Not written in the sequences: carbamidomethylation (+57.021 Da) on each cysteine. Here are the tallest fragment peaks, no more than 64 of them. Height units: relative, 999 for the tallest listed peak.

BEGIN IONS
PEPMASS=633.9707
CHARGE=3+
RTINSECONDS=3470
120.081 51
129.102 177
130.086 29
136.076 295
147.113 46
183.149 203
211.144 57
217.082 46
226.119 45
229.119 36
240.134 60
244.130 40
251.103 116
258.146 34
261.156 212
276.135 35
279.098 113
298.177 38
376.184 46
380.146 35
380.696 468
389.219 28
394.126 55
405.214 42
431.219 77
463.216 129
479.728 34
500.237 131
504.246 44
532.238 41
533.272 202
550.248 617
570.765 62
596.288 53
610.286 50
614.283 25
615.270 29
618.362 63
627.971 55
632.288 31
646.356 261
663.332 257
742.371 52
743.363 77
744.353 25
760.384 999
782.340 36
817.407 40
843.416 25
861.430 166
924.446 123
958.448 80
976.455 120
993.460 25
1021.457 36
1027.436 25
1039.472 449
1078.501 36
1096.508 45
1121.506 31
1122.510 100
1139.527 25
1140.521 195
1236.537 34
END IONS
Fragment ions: 147.113: y1 +K, 261.156: y2 +N, 376.184: y3 +D, 463.216: y4 +S, 550.248: y5 +S, 663.332: y6 +I, 760.384: y7 +P, 380.696: y7^2+, 861.430: y8 +T, 431.219: y8^2+, 976.455: y9 +D, 1139.527: y10 +Y, 258.146: b2 +KE, 405.214: b3 +F, 533.272: b5 +GA, 646.356: b6 +I, 924.446: b8 +DY, 1039.472: b9 +D, 1140.521: b10 +T, 570.765: b10^2+, 129.102: y1-H2O, 130.086: y1-NH3, 244.130: y2-NH3, 532.238: y5-H2O, 742.371: y7-H2O, 843.416: y8-H2O, 958.448: y9-H2O, 479.728: y9-H2O^2+, 1121.506: y10-H2O, 1236.537: y11-H2O, 240.134: b2-H2O, 744.353: b7-NH3, 1021.457: b9-H2O, 1122.510: b10-H2O, 610.286: b11-H2O^2+, 618.362: a6, 627.971: prec-H2O^3+, 183.149: int PI-CO, 211.144: int PI, 217.082: int DT, 229.119: int ID, 251.103: int DY-CO, 276.135: int FGA, 279.098: int DY, 298.177: int PIS, 380.146: int YDT, 389.219: int FGAI, 394.126: int DYD, 500.237: int PISSD, 614.283: int PISSDN, 120.081: imm. F, 136.076: imm. Y
Best match: KEFGAIDYDTPISSDNK (prob. 99%)
PTMs: none; Precursor mass error: +0.3 ppm; Explained intensity: 93%; Bond coverage: 14 of 16; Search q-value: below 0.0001; Protein match: Uncharacterized protein (KIW84_076871, A0A9D5A003); Protein positions: 118-134

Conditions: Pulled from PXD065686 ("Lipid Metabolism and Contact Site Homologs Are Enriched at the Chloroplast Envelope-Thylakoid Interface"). Organism(s): Lathyrus oleraceus. Sample conditions: material: chloroplast membrane fraction; extract: sucrose gradient membrane fraction, in-gel tryptic digest. Digested with trypsin. Mass spectrometer: Orbitrap Eclipse.